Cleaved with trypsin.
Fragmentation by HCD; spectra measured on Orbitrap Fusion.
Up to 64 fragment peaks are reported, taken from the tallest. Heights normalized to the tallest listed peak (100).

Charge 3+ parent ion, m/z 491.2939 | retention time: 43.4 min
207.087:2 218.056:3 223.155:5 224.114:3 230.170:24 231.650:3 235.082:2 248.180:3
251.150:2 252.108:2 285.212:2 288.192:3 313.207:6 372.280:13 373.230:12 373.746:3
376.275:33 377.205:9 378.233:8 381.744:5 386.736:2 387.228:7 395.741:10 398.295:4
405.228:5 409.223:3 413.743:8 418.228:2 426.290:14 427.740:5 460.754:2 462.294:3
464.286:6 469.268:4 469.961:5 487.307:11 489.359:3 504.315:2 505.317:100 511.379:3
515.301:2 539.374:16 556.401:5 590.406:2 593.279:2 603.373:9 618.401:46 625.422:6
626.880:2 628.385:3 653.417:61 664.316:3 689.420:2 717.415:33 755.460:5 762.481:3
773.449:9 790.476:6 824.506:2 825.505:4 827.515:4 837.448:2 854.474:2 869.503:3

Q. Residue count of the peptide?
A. Length: 8 residues.

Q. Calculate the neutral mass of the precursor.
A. The calculation (m/z − 1.00728) × 3 returns 1470.860 Da.

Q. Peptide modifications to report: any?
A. Yes, the peptide is modified: a TMT 6/10/11-plex tag on the N-terminus, oxidation on M1 and a TMT 6/10/11-plex tag on K8.

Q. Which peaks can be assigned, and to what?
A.
mz,ion
376.275,y1
505.317,y2
618.401,y3
755.460,y4
378.233,y4(2+)
869.503,y5
377.205,b1
603.373,b3
717.415,b4
854.474,b5
427.740,b5(2+)
487.307,y2-18
426.290,b2-64
539.374,b3-64
653.417,b4-64
790.476,b5-64
837.448,b5-17
462.294,a2
689.420,a4
469.961,precursor-64(3+)
223.155,int(HI-28)
224.114,int(NH-28)
251.150,int(HI)
252.108,int(NH)
230.170,cleaved tag

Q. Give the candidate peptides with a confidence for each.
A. (tmt)-M(ox)IINHIEK(tmt) [0.99]

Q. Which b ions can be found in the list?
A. b1, b3, b4 and b5.

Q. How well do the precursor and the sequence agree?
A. Taking 491.2951 as the calculated m/z, the error equals -2.4 ppm.

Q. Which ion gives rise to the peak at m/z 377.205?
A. What appears at m/z 377.205 is b1, namely the first residue (M), charge 1+.